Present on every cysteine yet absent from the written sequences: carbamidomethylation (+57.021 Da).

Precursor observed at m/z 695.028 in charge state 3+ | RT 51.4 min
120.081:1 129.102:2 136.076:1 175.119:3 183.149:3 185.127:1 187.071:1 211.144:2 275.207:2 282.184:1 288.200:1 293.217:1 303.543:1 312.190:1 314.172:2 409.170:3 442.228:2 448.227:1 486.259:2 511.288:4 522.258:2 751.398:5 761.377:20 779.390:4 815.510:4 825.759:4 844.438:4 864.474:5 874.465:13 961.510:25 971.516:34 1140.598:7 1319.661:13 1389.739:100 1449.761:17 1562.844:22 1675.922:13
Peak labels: 175.12 y1; 761.38 y7; 874.47 y8; 971.52 y9; 486.26 y9^2; 312.19 internal PLT; 314.17 internal AEL
Plausible peptides:
#1 AAAINTAELGEAPLTGGELER	60%
#2 another sequence or form	40%

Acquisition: The sample originates from Chlamydomonas reinhardtii. Experimental condition: material: cells, membrane-enriched pellet; treatment: control (UV-B blocked); time: 16 h; medium: High Salt Medium. Enzyme: trypsin. The measurements were made on Q Exactive HF.